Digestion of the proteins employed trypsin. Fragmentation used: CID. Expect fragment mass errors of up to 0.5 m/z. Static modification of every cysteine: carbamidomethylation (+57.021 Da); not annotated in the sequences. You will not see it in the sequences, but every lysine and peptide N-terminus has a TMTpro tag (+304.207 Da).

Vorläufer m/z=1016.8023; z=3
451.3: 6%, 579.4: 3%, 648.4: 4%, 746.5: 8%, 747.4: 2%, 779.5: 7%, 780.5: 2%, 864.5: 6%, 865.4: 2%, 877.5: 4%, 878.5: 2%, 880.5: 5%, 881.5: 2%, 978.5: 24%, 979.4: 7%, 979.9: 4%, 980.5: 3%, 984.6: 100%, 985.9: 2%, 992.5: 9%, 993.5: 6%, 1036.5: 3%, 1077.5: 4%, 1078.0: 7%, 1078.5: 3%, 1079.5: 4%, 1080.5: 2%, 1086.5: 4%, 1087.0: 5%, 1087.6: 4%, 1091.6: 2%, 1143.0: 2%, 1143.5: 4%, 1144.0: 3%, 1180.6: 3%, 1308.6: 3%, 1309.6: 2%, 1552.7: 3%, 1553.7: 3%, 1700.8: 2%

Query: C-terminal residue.
K, that is, lysine.

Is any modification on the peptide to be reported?
Yes, the peptide carries phosphorylation on S17.

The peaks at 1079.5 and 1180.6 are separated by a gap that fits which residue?
The gap comes to 101.1. The residue that fits is threonine (T), residue mass 101.0.

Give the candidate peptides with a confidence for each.
WCNVQSTQDEFEELTMS[+79.9663]QK, 98%

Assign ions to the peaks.
y1 +K at 451.3 | y2 +Q at 579.4 | y3 +S[+79.9663] at 746.5 | y4 +M at 877.5 | y5 +T at 978.5 | y6 +L at 1091.6 | b4 at 864.5 | b5 +Q at 992.5 | b6 +S at 1079.5 | b7 +T at 1180.6 | b8 +Q at 1308.6 | b10 +DE at 1552.7 | b15²⁺ at 1086.5 | y3-H3PO4 at 648.4 | y4-H3PO4 at 779.5 | y5-H3PO4 at 880.5 | b15-H2O²⁺ at 1077.5 | y4-H3PO4 M+1 at 780.5 | b4 M+1 at 865.4 | y4 M+1 at 878.5 | y5-H3PO4 M+1 at 881.5 | b5 M+1 at 993.5 | b6 M+1 at 1080.5 | b8 M+1 at 1309.6 | b10 M+1 at 1553.7

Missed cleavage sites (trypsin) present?
None were missed.

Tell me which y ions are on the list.
y1, y2, y3, y4, y5 and y6.

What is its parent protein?
Deoxycytidine kinase (DCK, P27707), residues 58 to 76.